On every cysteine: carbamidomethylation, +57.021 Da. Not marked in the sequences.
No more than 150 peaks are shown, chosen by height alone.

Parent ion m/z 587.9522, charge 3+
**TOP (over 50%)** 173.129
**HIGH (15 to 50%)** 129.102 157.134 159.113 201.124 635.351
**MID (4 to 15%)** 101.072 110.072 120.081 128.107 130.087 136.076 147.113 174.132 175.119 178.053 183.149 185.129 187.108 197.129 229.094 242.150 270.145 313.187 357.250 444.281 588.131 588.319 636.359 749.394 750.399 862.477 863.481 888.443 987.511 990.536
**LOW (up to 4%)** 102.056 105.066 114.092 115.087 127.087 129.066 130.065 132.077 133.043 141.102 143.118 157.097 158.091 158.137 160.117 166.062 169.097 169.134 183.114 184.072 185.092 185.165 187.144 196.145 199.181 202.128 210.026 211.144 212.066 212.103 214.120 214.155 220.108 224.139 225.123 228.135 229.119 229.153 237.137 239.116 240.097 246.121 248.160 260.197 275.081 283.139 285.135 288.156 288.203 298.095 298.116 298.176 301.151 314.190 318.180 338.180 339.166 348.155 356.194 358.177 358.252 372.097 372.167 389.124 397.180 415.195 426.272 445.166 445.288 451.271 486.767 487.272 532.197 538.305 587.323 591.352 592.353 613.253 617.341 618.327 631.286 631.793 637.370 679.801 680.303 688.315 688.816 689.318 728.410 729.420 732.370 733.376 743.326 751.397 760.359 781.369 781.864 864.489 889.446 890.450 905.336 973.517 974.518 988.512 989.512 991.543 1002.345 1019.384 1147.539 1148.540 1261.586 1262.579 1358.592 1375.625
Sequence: SISVNNCVCHFSPLK (99%)
Intensity explained: 55%
Bond coverage: 13 of 14
Protein: Proliferation-associated protein 2G4 (PA2G4, Q9UQ80)
Location: 79-93
Order not fixed by the main ion series: S1-I2
Matched peaks: 147.113 y1; 260.197 y2; 357.250 y3; 444.281 y4; 591.352 y5; 728.410 y6; 888.443 y7; 987.511 y8; 1147.539 y9; 1261.586 y10; 1375.625 y11; 688.315 y11++; 781.369 y13++; 201.124 b2; 288.156 b3; 129.102 y1-H2O; 130.087 y1-NH3; 426.272 y4-H2O; 356.194 y6-NH3++; 1358.592 y11-NH3; 679.801 y11-NH3++; 183.114 b2-H2O; 270.145 b3-H2O; 173.129 a2; 157.097 internal-SP-CO; 159.113 internal-SV-CO; 169.097 internal-SV-H2O; 183.149 internal-PL-CO; 185.092 internal-SP; 187.108 internal-SV; 211.144 internal-PL; 214.120 internal-VN; 229.094 internal-NN; 275.081 internal-NC; 283.139 internal-SVN-H2O; 285.135 internal-HF; 298.095 internal-CH; 298.176 internal-SPL; 301.151 internal-SVN; 372.167 internal-HFS; 389.124 internal-NNC; 415.195 internal-SVNN; 445.166 internal-CHF; 532.197 internal-CHFS; 110.072 immonium H; 120.081 immonium F; 133.043 immonium C(cam); 160.117 internal-SV-CO iso1; 174.132 a2 iso1; 202.128 b2 iso1; 358.252 y3 iso1; 445.288 y4 iso1; 592.353 y5 iso1; 680.303 y11-NH3++ iso1; 688.816 y11++ iso1; 689.318 y11++ iso2; 729.420 y6 iso1; 781.864 y13++ iso1; 889.446 y7 iso1; 890.450 y7 iso2; 988.512 y8 iso1; 989.512 y8 iso2; 1148.540 y9 iso1; 1262.579 y10 iso1

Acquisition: Derived from Homo sapiens. The sample: material: peripheral blood mononuclear cells; treatment: inflammatory stimulation; extract: cytoplasmic protein fraction; method: Q Exactive, shotgun LC-MS/MS. Fragmentation type: HCD.